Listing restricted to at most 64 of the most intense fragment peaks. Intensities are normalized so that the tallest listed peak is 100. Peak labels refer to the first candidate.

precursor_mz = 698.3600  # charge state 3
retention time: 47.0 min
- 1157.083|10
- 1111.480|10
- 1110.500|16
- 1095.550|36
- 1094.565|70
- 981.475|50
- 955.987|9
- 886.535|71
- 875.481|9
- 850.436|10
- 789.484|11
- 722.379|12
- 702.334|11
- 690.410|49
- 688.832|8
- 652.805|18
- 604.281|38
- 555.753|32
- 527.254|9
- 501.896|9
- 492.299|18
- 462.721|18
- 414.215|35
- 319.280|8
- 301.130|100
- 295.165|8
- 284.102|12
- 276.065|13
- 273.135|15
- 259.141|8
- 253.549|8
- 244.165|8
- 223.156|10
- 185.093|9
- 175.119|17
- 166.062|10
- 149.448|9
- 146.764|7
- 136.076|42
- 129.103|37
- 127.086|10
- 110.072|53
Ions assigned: {"y1 +R": 175.12, "y6": 690.41, "y7 +V": 789.48, "y8 +P": 886.54, "y9 2+ +P": 492.30, "b2 +C[Carbamidomethyl]D": 276.07, "b7 2+": 462.72, "b9 +EG": 1110.50, "b9 2+": 555.75, "b10 2+ +P": 604.28, "b11 2+ +P": 652.81, "b12 2+ +V": 702.33, "y2-NH3": 259.14, "H immonium": 110.07}
Interpretation: C[Carbamidomethyl]DLHRLEEGPPVTTVLTR
Certainty: highly likely, 90%
Modifications: carbamidomethylation on C1; Chemical formula: C89H149N27O29S; Precursor mass error: -7.3 ppm; Matched intensity: 40%; Source protein: Pyruvate dehydrogenase E1 component subunit alpha, somatic form, mitochondrial (PDHA1, P08559); Position in protein: 41-58; Organism: Homo sapiens; Observed mass: 2092.058 Da; Order not fixed by the main ion series: C1-D2, L3-E7, E8-G9, T13-T17

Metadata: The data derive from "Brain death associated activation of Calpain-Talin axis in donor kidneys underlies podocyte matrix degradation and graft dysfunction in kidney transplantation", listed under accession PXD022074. The sample comes from Homo sapiens. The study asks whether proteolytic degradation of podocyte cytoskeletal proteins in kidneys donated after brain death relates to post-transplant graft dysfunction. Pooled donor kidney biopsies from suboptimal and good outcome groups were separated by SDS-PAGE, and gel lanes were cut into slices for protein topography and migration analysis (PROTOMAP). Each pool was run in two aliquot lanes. Recorded for this sample: run type: fraction series; material: kidney cortex biopsy, pooled; fraction: gel slice 15. The peptides result from digestion with trypsin. The spectra were recorded on Q Exactive HF.